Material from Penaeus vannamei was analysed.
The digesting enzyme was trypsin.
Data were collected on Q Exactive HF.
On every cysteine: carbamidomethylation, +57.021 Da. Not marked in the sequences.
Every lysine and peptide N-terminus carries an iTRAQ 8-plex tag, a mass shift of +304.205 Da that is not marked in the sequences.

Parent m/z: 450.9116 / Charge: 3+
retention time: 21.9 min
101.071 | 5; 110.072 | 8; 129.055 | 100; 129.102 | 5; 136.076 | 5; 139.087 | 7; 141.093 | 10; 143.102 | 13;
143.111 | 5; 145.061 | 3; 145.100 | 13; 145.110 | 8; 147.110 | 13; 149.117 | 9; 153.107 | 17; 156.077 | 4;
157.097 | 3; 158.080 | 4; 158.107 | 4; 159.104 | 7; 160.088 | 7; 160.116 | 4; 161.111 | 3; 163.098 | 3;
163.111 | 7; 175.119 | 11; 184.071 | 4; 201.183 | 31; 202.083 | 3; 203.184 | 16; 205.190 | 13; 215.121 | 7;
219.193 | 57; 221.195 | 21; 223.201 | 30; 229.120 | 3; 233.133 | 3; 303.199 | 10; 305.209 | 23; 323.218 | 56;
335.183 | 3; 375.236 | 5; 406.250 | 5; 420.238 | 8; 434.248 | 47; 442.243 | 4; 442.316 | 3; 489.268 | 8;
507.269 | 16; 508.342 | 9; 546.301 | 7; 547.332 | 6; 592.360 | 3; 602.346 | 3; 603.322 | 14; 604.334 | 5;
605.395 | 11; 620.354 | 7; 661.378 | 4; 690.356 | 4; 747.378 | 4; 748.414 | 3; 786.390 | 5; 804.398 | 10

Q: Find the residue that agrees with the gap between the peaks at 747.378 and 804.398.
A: Delta = 57.020; match: glycine (G) (residue mass 57.021).

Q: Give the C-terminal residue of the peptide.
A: That is arginine (R).

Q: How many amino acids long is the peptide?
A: Residue count: 11.

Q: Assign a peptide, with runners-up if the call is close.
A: EIGGSGGNSIR 99%

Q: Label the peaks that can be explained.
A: 175.119 = y1, 375.236 = y3, 546.301 = y5, 603.322 = y6, 661.378 = b4, 690.356 = y7, 747.378 = y8, 748.414 = b5, 786.390 = y9-H2O, 804.398 = y9

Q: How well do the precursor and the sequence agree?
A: Using the theoretical m/z of 450.9141, one obtains an error of -5.6 ppm.

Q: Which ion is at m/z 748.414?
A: m/z 748.414 is identified as b5, representing the first 5 residues (EIGGS), charge 1+.